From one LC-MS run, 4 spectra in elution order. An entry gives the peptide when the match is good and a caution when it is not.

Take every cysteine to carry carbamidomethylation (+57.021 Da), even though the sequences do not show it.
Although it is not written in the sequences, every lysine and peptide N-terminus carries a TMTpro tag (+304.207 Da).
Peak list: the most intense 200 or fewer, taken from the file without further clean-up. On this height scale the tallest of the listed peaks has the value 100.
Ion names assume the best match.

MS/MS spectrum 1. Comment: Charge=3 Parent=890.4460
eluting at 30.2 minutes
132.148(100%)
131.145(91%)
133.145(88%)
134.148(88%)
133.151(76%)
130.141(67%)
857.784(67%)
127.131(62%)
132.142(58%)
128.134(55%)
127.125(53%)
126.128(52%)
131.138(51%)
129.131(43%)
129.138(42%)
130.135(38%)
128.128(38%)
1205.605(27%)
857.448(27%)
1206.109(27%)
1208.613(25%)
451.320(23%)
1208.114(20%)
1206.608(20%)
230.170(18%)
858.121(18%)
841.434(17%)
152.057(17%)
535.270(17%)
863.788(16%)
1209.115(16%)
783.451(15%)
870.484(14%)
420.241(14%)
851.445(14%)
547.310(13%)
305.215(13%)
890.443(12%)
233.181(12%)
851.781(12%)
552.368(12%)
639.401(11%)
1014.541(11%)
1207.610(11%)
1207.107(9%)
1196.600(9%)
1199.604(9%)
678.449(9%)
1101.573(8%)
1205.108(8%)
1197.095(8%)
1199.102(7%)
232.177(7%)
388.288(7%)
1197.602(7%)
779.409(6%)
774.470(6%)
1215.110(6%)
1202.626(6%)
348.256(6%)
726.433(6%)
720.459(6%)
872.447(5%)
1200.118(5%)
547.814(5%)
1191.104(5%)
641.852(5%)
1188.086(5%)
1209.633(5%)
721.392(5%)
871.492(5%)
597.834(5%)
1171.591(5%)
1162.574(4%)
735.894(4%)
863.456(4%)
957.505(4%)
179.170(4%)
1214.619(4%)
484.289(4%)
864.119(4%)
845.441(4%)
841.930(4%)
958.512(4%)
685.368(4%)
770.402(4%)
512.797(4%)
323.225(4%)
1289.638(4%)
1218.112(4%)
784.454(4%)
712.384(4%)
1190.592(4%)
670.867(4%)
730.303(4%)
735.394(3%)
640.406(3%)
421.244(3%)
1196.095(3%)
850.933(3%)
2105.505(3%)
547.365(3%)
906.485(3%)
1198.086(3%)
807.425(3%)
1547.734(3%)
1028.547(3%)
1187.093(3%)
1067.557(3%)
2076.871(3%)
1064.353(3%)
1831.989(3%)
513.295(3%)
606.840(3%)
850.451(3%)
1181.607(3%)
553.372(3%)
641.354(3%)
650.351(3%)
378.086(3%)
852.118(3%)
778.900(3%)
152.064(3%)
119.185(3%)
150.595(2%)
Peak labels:
451.320	y1 +K
552.368	y2 +T
639.401	y3 +S
726.433	y4 +S
783.451	y5 +G
870.484	y6 +S
957.505	y7 +S
1014.541	y8 +G
1101.573	y9 +S
1202.626	y10 +T
1289.638	y11 +S
420.241	b1 +D
535.270	b2 +D
484.289	b3²⁺ +K
512.797	b4²⁺ +G
547.310	b5-H3PO4²⁺
597.834	b6-H3PO4²⁺
641.354	b7-H3PO4²⁺
735.394	b9-H3PO4²⁺
778.900	b10-H3PO4²⁺
807.425	b11-H3PO4²⁺
850.933	b12-H3PO4²⁺
857.448	precursor-H3PO4³⁺
305.215	intact tag
126.128	reporter ion
127.125	reporter ion
127.131	reporter ion
128.128	reporter ion
128.134	reporter ion
129.131	reporter ion
129.138	reporter ion
130.135	reporter ion
130.141	reporter ion
131.138	reporter ion
131.145	reporter ion
132.142	reporter ion
132.148	reporter ion
133.145	reporter ion
133.151	reporter ion
134.148	reporter ion
421.244	b1 M+1
513.295	b4²⁺ M+1
547.814	b5-H3PO4²⁺ M+1
553.372	y2 M+1
640.406	y3 M+1
641.852	b7-H3PO4²⁺ M+1
735.894	b9-H3PO4²⁺ M+1
779.409	b10-H3PO4²⁺ M+1
784.454	y5 M+1
857.784	precursor-H3PO4³⁺ M+1
858.121	precursor-H3PO4³⁺ M+2
871.492	y6 M+1
958.512	y7 M+1
Sequence: DDKGS(+79.97)TSSTSGSSGSSTK selected as M+1
ID confidence: 0.90
Molecular formula: C86[13C]21H182N23[15N]6O46P; Intensity explained: 72%; Bonds covered: 15 of 17

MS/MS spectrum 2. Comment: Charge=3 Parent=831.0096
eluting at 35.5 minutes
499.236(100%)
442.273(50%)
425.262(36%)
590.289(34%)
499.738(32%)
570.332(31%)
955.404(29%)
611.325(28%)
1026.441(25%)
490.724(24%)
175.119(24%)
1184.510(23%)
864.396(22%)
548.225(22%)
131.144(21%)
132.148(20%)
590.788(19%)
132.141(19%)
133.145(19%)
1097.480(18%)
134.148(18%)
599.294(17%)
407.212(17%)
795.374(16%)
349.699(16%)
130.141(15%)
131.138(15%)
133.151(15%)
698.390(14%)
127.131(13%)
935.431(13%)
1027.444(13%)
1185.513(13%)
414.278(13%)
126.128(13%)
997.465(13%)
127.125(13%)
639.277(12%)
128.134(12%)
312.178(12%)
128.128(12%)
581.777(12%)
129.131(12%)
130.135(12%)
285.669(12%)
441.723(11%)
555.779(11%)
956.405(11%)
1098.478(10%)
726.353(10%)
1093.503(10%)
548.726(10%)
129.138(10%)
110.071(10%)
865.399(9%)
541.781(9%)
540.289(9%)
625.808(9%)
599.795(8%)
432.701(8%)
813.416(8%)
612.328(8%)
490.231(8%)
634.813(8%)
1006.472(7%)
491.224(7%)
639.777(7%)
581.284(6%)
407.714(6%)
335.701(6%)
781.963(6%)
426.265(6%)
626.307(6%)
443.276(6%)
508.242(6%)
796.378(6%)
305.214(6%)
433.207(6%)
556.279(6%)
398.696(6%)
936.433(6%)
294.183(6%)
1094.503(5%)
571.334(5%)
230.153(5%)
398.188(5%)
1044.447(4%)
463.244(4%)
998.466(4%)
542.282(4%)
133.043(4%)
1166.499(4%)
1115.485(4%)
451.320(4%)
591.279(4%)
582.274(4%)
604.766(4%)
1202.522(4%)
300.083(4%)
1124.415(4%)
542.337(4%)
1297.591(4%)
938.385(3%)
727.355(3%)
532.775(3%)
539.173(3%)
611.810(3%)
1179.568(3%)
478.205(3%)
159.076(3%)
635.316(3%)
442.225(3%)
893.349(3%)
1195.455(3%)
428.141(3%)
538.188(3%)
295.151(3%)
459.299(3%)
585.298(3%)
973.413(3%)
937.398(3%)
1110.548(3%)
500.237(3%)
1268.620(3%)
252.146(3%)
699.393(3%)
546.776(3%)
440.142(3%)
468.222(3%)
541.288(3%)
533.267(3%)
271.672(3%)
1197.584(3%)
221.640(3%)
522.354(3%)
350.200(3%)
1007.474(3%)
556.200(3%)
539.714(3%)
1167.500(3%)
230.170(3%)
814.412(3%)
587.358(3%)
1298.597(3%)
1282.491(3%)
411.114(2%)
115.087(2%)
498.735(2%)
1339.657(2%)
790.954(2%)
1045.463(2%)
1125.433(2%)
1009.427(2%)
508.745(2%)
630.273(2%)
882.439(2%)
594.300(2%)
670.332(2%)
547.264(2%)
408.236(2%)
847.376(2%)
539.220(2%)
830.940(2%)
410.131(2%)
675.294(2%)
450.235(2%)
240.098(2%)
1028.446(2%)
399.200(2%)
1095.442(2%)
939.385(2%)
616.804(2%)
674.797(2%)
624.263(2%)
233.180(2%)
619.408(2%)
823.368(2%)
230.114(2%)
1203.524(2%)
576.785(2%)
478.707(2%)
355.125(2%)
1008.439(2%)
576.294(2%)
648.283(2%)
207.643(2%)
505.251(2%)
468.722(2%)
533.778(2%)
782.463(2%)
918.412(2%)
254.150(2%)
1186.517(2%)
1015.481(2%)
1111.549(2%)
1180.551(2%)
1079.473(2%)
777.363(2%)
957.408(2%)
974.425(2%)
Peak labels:
175.119	y1 +R
312.178	y2 +H
425.262	y3 +L
540.289	y4 +D
611.325	y5 +A
726.353	y6 +D
893.349	y7 +S(+79.97)
1124.415	y9 +AC
1195.455	y10 +A
1282.491	y11 +S
442.273	b1 +H
221.640	b1²⁺
570.332	b2 +Q
285.669	b2²⁺
698.390	b3 +Q
349.699	b3²⁺
813.416	b4 +D
407.212	b4²⁺
1095.442	b6 +S(+79.97)D
548.225	b6²⁺
604.766	b7²⁺ +L
648.283	b8²⁺ +S
295.151	y2-NH3
408.236	y3-NH3
594.300	y5-NH3
795.374	y7-H3PO4
398.188	y7-H3PO4²⁺
955.404	y8-H3PO4
478.205	y8-H3PO4²⁺
1026.441	y9-H3PO4
1097.480	y10-H3PO4
1184.510	y11-H3PO4
1297.591	y12-H3PO4
398.696	b4-NH3²⁺
882.439	b5-H3PO4
441.723	b5-H3PO4²⁺
997.465	b6-H3PO4
499.236	b6-H3PO4²⁺
539.220	b6-H2O²⁺
539.714	b6-NH3²⁺
1110.548	b7-H3PO4
555.779	b7-H3PO4²⁺
1197.584	b8-H3PO4
599.294	b8-H3PO4²⁺
639.277	b8-H2O²⁺
1268.620	b9-H3PO4
634.813	b9-H3PO4²⁺
674.797	b9-H2O²⁺
675.294	b9-NH3²⁺
1339.657	b10-H3PO4
670.332	b10-H3PO4²⁺
414.278	a1
542.337	a2
159.076	internal-SA
230.114	internal-SAA
110.071	Imm-H
133.043	Imm-C(cam)
305.214	intact tag
126.128	reporter ion
127.125	reporter ion
127.131	reporter ion
128.128	reporter ion
128.134	reporter ion
129.131	reporter ion
129.138	reporter ion
130.135	reporter ion
130.141	reporter ion
131.138	reporter ion
131.144	reporter ion
132.141	reporter ion
132.148	reporter ion
133.145	reporter ion
133.151	reporter ion
134.148	reporter ion
350.200	b3²⁺ M+1
399.200	b4-NH3²⁺ M+1
407.714	b4²⁺ M+1
426.265	y3 M+1
442.225	b5-H3PO4²⁺ M+1
443.276	b1 M+1
478.707	y8-H3PO4²⁺ M+1
499.738	b6-H3PO4²⁺ M+1
500.237	b6-H3PO4²⁺ M+2
541.288	y4 M+1
548.726	b6²⁺ M+1
556.279	b7-H3PO4²⁺ M+1
571.334	b2 M+1
599.795	b8-H3PO4²⁺ M+1
612.328	y5 M+1
635.316	b9-H3PO4²⁺ M+1
639.777	b8-H2O²⁺ M+1
699.393	b3 M+1
727.355	y6 M+1
796.378	y7-H3PO4 M+1
814.412	b4 M+1
956.405	y8-H3PO4 M+1
957.408	y8-H3PO4 M+2
998.466	b6-H3PO4 M+1
1027.444	y9-H3PO4 M+1
1028.446	y9-H3PO4 M+2
1098.478	y10-H3PO4 M+1
1111.549	b7-H3PO4 M+1
1185.513	y11-H3PO4 M+1
1186.517	y11-H3PO4 M+2
1298.597	y12-H3PO4 M+1
Sequence: HQQDS(+79.97)DLSAACS(+79.97)DADLHR selected as M+1
ID confidence: 0.99
Molecular formula: C87[13C]7H151N29[15N]2O42P2S; Intensity explained: 72%; Bonds covered: 15 of 17

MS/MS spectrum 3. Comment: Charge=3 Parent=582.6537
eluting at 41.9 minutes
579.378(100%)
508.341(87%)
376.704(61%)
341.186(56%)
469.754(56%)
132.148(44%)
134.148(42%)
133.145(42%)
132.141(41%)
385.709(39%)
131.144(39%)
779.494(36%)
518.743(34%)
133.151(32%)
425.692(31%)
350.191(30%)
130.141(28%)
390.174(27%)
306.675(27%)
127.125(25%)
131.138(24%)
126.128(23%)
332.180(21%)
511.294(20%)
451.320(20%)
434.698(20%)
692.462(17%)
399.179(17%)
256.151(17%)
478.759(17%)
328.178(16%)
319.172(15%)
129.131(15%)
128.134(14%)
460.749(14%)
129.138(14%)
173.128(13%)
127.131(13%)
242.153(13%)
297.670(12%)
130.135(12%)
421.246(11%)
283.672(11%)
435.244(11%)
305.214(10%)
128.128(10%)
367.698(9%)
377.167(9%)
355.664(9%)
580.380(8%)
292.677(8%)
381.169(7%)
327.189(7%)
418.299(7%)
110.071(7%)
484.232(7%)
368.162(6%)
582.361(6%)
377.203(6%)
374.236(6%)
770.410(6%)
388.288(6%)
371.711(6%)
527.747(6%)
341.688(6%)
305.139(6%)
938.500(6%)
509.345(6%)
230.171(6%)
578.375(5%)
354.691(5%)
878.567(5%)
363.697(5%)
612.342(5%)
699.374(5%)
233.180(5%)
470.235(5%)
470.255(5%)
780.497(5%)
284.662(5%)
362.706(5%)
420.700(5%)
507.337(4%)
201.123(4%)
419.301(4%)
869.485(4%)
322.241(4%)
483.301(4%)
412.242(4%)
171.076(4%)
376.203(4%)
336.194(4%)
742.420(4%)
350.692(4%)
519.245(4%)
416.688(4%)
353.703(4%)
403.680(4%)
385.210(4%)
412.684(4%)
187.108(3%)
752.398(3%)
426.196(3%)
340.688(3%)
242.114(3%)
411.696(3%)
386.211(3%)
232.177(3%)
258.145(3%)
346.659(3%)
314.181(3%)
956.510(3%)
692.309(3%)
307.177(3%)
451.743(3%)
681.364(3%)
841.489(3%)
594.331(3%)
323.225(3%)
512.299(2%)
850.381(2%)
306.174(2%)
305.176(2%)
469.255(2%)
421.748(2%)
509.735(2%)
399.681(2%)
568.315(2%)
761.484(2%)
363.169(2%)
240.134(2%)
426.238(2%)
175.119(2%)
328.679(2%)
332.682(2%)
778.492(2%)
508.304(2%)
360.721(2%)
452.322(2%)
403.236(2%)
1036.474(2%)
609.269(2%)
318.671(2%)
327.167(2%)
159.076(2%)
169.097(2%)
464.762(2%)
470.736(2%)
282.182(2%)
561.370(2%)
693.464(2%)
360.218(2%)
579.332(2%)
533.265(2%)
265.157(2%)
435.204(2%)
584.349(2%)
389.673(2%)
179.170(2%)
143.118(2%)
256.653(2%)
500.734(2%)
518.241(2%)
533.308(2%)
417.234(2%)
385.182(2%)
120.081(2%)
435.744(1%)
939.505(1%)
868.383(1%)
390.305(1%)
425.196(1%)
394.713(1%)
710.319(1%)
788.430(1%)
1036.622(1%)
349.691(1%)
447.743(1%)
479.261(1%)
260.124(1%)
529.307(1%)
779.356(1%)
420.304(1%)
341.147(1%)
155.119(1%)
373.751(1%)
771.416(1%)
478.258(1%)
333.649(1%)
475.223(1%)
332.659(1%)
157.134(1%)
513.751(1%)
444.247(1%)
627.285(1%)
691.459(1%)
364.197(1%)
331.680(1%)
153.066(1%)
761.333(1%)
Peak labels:
451.320	y1 +K
508.341	y2 +G
579.378	y3 +A
692.462	y4 +I
779.494	y5 +S
878.567	y6 +V
1036.622	y8 +SA
609.269	b2 +S(+79.97)H
305.139	b2²⁺
710.319	b3 +T
355.664	b3²⁺
399.179	b4²⁺ +S
868.383	b5 +A
434.698	b5²⁺
484.232	b6²⁺ +V
527.747	b7²⁺ +S
561.370	y3-H2O
761.484	y5-H2O
511.294	b2-H3PO4
256.151	b2-H3PO4²⁺
612.342	b3-H3PO4
692.309	b3-H2O
306.675	b3-H3PO4²⁺
346.659	b3-H2O²⁺
699.374	b4-H3PO4
350.191	b4-H3PO4²⁺
390.174	b4-H2O²⁺
770.410	b5-H3PO4
850.381	b5-H2O
385.709	b5-H3PO4²⁺
425.692	b5-H2O²⁺
869.485	b6-H3PO4
435.244	b6-H3PO4²⁺
475.223	b6-H2O²⁺
956.510	b7-H3PO4
1036.474	b7-H2O
478.759	b7-H3PO4²⁺
518.743	b7-H2O²⁺
159.076	internal-SA
169.097	internal-VS-H2O
173.128	internal-SI-CO
187.108	internal-VS
201.123	internal-SI
240.134	internal-SAV-H2O
242.114	internal-TSA-H2O
258.145	internal-SAV
260.124	internal-TSA
110.071	Imm-H
305.214	intact tag
126.128	reporter ion
127.125	reporter ion
127.131	reporter ion
128.128	reporter ion
128.134	reporter ion
129.131	reporter ion
129.138	reporter ion
130.135	reporter ion
130.141	reporter ion
131.138	reporter ion
131.144	reporter ion
132.141	reporter ion
132.148	reporter ion
133.145	reporter ion
133.151	reporter ion
134.148	reporter ion
256.653	b2-H3PO4²⁺ M+1
307.177	b3-H3PO4²⁺ M+1
350.692	b4-H3PO4²⁺ M+1
386.211	b5-H3PO4²⁺ M+1
399.681	b4²⁺ M+1
426.196	b5-H2O²⁺ M+1
435.204	b5²⁺ M+1
435.744	b6-H3PO4²⁺ M+1
452.322	y1 M+1
479.261	b7-H3PO4²⁺ M+1
509.345	y2 M+1
512.299	b2-H3PO4 M+1
519.245	b7-H2O²⁺ M+1
580.380	y3 M+1
693.464	y4 M+1
771.416	b5-H3PO4 M+1
780.497	y5 M+1
Sequence: S(+79.97)HTSAVSIAGK
ID confidence: 0.99
Molecular formula: C60[13C]14H127N16[15N]4O25P; Intensity explained: 65%; Bonds covered: 9 of 10

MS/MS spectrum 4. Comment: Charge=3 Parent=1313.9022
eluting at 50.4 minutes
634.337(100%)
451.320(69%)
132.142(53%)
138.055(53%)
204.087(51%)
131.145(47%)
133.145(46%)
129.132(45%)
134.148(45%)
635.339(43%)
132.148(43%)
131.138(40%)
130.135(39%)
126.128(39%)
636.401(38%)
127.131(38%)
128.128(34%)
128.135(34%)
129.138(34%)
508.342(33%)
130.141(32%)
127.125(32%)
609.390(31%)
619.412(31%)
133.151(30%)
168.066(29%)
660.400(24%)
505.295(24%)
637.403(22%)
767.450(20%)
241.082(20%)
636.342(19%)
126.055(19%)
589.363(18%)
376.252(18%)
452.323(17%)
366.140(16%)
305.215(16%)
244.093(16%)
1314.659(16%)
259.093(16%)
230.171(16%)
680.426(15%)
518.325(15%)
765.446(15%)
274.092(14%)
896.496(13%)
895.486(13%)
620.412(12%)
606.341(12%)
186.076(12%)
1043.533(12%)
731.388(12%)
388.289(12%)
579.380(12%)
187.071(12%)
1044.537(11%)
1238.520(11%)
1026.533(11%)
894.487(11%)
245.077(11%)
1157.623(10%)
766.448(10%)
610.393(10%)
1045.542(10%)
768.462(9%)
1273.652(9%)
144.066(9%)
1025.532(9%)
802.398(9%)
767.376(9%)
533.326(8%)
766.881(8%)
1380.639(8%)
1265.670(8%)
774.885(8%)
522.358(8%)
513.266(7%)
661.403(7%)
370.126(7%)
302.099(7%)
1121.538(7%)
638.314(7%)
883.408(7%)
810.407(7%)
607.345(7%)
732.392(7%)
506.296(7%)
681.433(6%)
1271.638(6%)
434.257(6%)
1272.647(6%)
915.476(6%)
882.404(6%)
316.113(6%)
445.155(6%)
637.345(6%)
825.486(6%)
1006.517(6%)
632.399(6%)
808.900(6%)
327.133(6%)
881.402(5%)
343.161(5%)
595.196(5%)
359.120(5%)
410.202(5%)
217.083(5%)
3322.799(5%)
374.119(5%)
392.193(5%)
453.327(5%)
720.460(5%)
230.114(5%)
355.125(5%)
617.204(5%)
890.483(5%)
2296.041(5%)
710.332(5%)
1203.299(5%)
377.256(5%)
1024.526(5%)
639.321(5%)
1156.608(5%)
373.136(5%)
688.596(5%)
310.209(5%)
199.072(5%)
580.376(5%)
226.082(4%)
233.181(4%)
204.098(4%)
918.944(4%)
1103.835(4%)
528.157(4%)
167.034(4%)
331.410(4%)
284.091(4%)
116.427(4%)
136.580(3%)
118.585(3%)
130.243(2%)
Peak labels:
451.320	y1 +K
579.380	y2 +Q
636.401	y3 +G
765.446	y4 +E
894.487	y5 +E
376.252	b1 +A
505.295	b2 +E
634.337	b3 +E
731.388	b4 +P
915.476	b6 +PS
1043.533	b7 +Q
1156.608	b8 +L
1271.638	b9 +D
1121.538	y7-NH3
1025.532	b7-H2O
606.341	a3
284.091	internal-DEG-H2O
302.099	internal-DEG
316.113	internal-EEG
343.161	internal-VQD
359.120	internal-DQD
374.119	internal-DEE
410.202	internal-PPSQ
445.155	internal-EEEG
638.314	internal-PPSQLD
305.215	intact tag
126.128	reporter ion
127.125	reporter ion
127.131	reporter ion
128.128	reporter ion
128.135	reporter ion
129.132	reporter ion
129.138	reporter ion
130.135	reporter ion
130.141	reporter ion
131.138	reporter ion
131.145	reporter ion
132.142	reporter ion
132.148	reporter ion
133.145	reporter ion
133.151	reporter ion
134.148	reporter ion
377.256	b1 M+1
452.323	y1 M+1
453.327	y1 M+2
506.296	b2 M+1
607.345	a3 M+1
635.339	b3 M+1
636.342	b3 M+2
637.345	b3 M+3
637.403	y3 M+1
639.321	internal-PPSQLD M+1
732.392	b4 M+1
766.448	y4 M+1
767.450	y4 M+2
895.486	y5 M+1
896.496	y5 M+2
1026.533	b7-H2O M+1
1044.537	b7 M+1
1045.542	b7 M+2
1272.647	b9 M+1
1273.652	b9 M+2
Sequence: AEEPPSQLDQDTQVQDMDEGS(+79.97)DDEEEGQK selected as M+2
ID confidence: 0.45
Other possibilities: AEEPPSQLDQDT(+79.97)QVQDMDEGSDDEEEGQK selected as M+2 (0.35)

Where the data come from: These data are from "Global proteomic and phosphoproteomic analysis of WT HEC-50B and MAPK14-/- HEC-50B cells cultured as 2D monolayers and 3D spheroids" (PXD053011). The biological source of the sample is Homo sapiens. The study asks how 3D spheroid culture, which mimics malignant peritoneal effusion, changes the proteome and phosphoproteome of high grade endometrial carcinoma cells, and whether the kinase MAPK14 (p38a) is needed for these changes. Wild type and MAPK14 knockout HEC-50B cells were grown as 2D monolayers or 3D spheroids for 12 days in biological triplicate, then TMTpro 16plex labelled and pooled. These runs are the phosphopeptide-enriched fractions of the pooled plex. The sample: strain: HEC-50B; material: cells; time: 12 days culture; extract: phosphopeptides (Fe-NTA enrichment); mixed conditions: wild type and MAPK14 knockout, 2D monolayer and 3D spheroid; fraction: 1. enzyme=trypsin. These are HCD spectra acquired on Orbitrap Exploris 480.